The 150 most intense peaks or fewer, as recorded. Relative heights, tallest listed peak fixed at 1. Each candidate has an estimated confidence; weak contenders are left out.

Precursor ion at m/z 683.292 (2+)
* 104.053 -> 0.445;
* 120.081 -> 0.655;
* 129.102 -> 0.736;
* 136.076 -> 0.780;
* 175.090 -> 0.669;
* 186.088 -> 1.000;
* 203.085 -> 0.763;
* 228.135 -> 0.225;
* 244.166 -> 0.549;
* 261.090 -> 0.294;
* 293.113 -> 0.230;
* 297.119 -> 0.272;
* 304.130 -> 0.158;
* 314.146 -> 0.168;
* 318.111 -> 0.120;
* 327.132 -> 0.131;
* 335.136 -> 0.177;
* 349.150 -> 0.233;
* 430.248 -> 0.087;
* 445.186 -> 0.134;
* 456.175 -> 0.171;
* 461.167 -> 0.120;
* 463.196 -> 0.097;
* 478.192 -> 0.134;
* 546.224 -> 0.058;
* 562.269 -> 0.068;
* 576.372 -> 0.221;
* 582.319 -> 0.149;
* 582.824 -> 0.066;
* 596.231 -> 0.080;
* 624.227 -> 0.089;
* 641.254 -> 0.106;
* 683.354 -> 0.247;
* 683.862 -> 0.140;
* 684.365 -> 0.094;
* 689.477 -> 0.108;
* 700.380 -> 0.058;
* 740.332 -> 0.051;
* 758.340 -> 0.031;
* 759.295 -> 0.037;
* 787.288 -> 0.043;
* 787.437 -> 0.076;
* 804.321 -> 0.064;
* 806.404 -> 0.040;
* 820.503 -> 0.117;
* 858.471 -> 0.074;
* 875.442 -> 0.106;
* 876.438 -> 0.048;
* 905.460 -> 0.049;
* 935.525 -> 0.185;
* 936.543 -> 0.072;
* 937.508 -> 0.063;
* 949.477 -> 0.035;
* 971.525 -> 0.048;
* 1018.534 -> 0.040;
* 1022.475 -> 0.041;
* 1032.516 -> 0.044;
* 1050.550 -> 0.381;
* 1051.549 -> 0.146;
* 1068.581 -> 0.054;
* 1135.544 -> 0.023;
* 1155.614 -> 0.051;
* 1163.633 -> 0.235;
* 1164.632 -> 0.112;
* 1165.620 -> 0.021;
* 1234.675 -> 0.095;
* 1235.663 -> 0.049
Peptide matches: {"ANYEYYVQGQM": 0.99}
Calculated mass: 1364.5707 Da
Stretches of unproven order: A1-N2, G9-M11
Peak identities: 186.09 b2 | 136.08 Imm-Y | 104.05 Imm-M | 261.09 y2-NH3 | 349.15 b3 | 335.14 y3 | 456.18 internal-YEY | 314.15 internal-QGQ | 445.19 y4-H2O | 478.19 b4 | 461.17 b4-NH3 | 318.11 y3-NH3 | 641.25 b5 | 463.20 y4 | 624.23 b5-NH3 | 562.27 y5 | 804.32 b6 | 787.29 b6-NH3

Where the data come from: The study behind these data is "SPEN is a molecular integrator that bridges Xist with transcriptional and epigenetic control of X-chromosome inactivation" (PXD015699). The sample under study is from Mus musculus. Sample conditions: material: nuclear extract; extract: GFP-trap immunoprecipitate. The proteins were cleaved with trypsin. Mass spectrometer: Q Exactive HF-X. Fragmentation method: HCD.